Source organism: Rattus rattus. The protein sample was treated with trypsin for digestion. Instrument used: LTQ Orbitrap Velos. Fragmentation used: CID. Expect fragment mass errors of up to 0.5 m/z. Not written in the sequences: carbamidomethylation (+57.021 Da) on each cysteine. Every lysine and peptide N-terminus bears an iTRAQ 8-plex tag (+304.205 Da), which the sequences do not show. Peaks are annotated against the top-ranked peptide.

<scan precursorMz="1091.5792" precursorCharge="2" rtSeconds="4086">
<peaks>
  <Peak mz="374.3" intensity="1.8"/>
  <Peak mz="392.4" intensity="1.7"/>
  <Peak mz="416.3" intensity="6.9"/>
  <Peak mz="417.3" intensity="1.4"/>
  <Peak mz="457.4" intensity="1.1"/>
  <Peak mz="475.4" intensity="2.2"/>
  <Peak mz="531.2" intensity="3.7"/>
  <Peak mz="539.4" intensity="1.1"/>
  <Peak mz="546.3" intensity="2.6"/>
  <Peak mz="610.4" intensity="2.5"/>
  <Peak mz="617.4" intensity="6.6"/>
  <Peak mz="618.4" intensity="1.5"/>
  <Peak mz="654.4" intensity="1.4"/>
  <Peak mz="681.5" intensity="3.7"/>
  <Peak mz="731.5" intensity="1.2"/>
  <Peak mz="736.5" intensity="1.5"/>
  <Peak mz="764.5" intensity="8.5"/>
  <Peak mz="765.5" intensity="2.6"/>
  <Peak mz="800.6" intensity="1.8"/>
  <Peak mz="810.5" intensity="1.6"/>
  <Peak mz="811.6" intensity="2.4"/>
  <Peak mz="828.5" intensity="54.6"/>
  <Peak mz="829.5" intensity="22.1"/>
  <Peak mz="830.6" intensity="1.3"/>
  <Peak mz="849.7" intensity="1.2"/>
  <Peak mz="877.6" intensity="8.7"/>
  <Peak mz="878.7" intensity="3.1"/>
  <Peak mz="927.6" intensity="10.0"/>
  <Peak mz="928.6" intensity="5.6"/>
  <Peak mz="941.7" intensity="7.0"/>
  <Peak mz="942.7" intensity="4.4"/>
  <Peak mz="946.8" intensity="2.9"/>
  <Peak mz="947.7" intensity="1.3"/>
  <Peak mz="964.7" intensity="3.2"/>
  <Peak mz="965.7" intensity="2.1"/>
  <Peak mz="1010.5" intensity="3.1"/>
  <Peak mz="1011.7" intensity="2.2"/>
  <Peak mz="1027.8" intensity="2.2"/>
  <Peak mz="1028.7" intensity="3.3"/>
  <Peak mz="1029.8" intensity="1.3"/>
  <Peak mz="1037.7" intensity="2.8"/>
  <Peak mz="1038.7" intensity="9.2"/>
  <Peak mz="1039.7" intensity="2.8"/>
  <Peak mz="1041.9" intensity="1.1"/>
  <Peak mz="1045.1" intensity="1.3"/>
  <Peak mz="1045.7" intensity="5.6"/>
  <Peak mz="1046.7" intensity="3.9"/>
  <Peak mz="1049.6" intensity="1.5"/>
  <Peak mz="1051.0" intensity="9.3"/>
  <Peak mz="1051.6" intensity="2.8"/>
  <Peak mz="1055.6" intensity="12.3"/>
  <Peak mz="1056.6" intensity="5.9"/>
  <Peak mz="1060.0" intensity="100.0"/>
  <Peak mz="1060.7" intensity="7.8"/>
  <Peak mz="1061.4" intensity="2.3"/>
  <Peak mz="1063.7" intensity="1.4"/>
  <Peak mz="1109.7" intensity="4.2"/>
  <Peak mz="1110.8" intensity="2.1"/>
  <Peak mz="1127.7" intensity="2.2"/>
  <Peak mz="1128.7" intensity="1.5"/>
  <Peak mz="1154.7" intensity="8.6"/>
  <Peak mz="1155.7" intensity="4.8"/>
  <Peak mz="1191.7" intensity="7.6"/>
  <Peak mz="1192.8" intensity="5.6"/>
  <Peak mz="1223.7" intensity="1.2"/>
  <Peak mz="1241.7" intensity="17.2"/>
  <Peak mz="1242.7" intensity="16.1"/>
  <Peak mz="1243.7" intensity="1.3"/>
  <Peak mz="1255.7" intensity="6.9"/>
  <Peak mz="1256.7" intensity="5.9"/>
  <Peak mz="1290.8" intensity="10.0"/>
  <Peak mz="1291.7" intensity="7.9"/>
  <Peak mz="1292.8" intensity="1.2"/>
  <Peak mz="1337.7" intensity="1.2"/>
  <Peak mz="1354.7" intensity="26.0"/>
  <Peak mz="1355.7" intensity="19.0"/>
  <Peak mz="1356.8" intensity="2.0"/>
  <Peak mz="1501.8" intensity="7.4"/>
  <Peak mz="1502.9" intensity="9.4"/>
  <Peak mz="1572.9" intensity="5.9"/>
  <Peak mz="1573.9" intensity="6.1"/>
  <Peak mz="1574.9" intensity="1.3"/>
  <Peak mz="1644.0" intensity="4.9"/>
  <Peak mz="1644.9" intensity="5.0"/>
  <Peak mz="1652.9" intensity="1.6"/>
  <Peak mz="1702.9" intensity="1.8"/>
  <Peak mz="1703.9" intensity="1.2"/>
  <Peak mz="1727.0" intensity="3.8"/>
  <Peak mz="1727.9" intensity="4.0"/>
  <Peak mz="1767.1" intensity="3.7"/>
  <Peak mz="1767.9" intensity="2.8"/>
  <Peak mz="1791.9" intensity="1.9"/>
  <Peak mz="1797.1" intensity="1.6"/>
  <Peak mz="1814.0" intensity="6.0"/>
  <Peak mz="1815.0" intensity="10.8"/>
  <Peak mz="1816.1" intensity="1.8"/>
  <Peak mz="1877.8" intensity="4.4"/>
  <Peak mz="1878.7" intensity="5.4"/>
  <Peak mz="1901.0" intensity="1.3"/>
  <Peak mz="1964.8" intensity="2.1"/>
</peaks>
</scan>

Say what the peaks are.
{"y3 +QIR": 416.3, "y4 +D": 531.2, "y8": 927.6, "y9 +Q": 1055.6, "y10 +V": 1154.7, "y11 +S": 1241.7, "y13 +FL": 1501.8, "y14 +A": 1572.9, "y15 +A": 1644.0, "b3 +SM[Oxidation]A": 610.4, "b4 +A": 681.5, "b6 +FL": 941.7, "b7 +S": 1028.7, "b8 +V": 1127.7, "b9 +Q": 1255.7, "b14": 1767.1, "y9-H2O": 1037.7, "y9-NH3": 1038.7, "b7-H2O": 1010.5, "b8-H2O": 1109.7, "y7 or b5": 828.5, "y12 or b10": 1354.7, "y3+i": 417.3, "y8+i": 928.6, "b6+i": 942.7, "b7-H2O+i": 1011.7, "b7+i": 1029.8, "y9-NH3+i": 1039.7, "y9+i": 1056.6, "b8-H2O+i": 1110.8, "b8+i": 1128.7, "y10+i": 1155.7, "y11+i": 1242.7, "b9+i": 1256.7, "y14+i": 1573.9, "y15+i": 1644.9, "b14+i": 1767.9}

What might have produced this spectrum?
SM[Oxidation]AAFLSVQVPAEDQIR - 0.99

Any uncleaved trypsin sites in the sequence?
No site was missed.

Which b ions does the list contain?
b3, b4, b6, b7, b8, b9 and b14.

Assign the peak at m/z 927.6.
It is y8 at m/z 927.6: the last 8 residues (VPAEDQIR), charge 1+.

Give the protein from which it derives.
Ectopic P-granules 5 autophagy tethering factor (Epg5, A0A0G2JZ84, Rattus norvegicus), residues 2484 to 2500.